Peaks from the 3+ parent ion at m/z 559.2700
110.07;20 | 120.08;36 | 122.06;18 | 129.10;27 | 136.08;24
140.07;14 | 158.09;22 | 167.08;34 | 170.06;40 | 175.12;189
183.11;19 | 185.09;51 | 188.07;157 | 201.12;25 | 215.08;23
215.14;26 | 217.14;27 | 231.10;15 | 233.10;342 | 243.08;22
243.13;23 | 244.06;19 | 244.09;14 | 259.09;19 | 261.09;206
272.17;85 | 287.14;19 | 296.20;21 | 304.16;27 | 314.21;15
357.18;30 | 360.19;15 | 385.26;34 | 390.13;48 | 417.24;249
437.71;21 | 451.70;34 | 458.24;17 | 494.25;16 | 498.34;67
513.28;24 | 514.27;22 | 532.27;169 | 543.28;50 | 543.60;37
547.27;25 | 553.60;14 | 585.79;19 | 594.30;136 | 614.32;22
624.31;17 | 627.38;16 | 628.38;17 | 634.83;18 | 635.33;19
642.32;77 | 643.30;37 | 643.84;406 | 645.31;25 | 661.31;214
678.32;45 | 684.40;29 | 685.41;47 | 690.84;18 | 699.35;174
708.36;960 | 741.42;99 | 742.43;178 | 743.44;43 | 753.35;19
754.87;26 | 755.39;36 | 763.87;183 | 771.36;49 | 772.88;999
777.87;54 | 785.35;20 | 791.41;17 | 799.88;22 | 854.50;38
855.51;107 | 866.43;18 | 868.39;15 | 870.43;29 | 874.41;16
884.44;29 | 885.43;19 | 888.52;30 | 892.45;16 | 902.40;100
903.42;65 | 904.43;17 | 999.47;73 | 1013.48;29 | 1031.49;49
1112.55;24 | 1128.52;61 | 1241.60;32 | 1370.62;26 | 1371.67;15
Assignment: MEEVRQELEDLER
Match confidence: 99%
Alternatives: nothing close
Chemical formula: C68H114N20O27S; Theoretical neutral mass: 1674.7883 Da; Measured neutral mass: 1674.788 Da
Fragment ions:
158.09 → y1-NH3
175.12 → y1
215.14 → int EL-CO
231.10 → int EE-CO
233.10 → a2
243.08 → b2-H2O
243.13 → int EL
259.09 → int EE
261.09 → b2
287.14 → y2-NH3
304.16 → y2
390.13 → b3
417.24 → y3
451.70 → b7++
513.28 → int EVRQ
514.27 → y4-H2O
532.27 → y4
553.60 → precursor-NH3+++
585.79 → y9-NH3++
594.30 → y9++
634.83 → y10-H2O++
635.33 → y10-H2O++ M+1
643.30 → y5-H2O
643.84 → y10++
661.31 → y5
699.35 → y11-H2O++
708.36 → y11++
763.87 → y12-H2O++
772.88 → y12++
874.41 → a7
885.43 → y7-H2O
902.40 → b7
1013.48 → y8-H2O
1031.49 → y8

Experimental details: The sample was obtained from Homo sapiens. Fragmentation used: HCD.